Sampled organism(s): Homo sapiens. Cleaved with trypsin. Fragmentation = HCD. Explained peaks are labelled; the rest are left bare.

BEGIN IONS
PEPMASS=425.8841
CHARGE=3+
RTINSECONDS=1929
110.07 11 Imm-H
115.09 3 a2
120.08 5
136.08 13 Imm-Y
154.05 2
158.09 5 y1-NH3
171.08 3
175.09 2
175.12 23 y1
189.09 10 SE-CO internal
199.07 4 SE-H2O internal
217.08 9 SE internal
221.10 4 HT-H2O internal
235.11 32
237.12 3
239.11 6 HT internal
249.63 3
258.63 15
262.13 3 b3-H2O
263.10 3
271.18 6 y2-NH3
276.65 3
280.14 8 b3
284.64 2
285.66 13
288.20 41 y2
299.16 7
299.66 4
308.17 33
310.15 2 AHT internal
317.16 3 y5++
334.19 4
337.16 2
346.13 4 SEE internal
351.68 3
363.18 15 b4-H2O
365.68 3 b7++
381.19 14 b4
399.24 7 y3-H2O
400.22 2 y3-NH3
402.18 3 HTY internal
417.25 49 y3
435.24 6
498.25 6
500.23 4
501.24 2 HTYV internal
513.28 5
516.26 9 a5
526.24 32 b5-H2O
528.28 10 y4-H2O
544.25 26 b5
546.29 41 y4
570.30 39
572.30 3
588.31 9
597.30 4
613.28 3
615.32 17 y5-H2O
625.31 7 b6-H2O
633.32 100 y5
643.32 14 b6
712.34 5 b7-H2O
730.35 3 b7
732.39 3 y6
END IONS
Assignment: AAHTYVSEELR, probability 0.99
Elemental formula: C55H86N16O19
Calculated mass: 1274.6255 Da
Mass error: +3.9 ppm
Cleavages seen: 8 of 10
Source protein: 1-aminocyclopropane-1-carboxylate synthase-like protein 1 (ACCS, Q96QU6)
Organism: Homo sapiens
Neutral mass: 1274.630 Da
Stretches of unproven order: A1-H3